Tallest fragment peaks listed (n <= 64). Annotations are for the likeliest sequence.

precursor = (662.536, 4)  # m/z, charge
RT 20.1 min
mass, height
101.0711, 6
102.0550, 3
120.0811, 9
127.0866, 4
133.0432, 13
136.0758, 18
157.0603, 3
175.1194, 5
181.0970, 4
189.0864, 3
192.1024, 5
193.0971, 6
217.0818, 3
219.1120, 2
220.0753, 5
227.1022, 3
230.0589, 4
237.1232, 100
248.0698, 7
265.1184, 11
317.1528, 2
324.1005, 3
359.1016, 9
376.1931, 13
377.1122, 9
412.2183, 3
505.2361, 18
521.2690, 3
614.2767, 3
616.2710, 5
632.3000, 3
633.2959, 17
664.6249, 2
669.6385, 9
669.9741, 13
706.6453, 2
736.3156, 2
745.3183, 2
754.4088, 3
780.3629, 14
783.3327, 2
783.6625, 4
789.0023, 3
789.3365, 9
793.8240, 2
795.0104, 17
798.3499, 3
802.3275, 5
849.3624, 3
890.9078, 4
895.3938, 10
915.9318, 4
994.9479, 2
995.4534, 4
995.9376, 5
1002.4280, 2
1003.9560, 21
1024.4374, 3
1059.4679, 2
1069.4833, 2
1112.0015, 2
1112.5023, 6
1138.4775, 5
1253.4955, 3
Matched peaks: y1 at 175.1194 | y3 at 376.1931 | y4 at 505.2361 | y5 at 633.2959 | y5^2 at 317.1528 | y6 at 780.3629 | y7 at 895.3938 | y8 at 1024.4374 | y9 at 1138.4775 | y10 at 1253.4955 | y13^2 at 798.3499 | y14^2 at 890.9078 | y16^2 at 1003.9560 | y16^3 at 669.6385 | y18^2 at 1112.0015 | y19^3 at 795.0104 | y20^3 at 849.3624 | b2 at 265.1184 | y5-NH3 at 616.2710 | y13-H2O^2 at 789.3365 | y16-H2O^2 at 994.9479 | y16-NH3^2 at 995.4534 | y17-H2O^2 at 1059.4679 | a2 at 237.1232 | SE-CO internal at 189.0864 | SE internal at 217.0818 | C[+57.0215]S-CO internal at 220.0753 | EP internal at 227.1022 | C[+57.0215]S-H2O internal at 230.0589 | C[+57.0215]S internal at 248.0698 | YC[+57.0215] internal at 324.1005 | C[+57.0215]SE-H2O internal at 359.1016 | C[+57.0215]SE internal at 377.1122 | PEK[+57.0215] internal at 412.2183 | PEK[+57.0215]VDK internal at 754.4088 | imm(Q) at 101.0711 | imm(E) at 102.0550 | imm(F) at 120.0811 | imm(C(cam)) at 133.0432 | imm(Y) at 136.0758 | y16^3+i at 669.9741
Best candidate: TYC[+57.0215]SEPEK[+57.0215]VDKDNEDFQESNR
Probability: 80%
Not ruled out: TYC[+57.0215]SEPEKVDK[+57.0215]DNEDFQESNR, probability 5%
From protein: Ceruloplasmin (CP, P00450)

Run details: The sample originates from Homo sapiens. Enzymatic digestion was performed using trypsin. Measured on Q Exactive HF-X (HCD).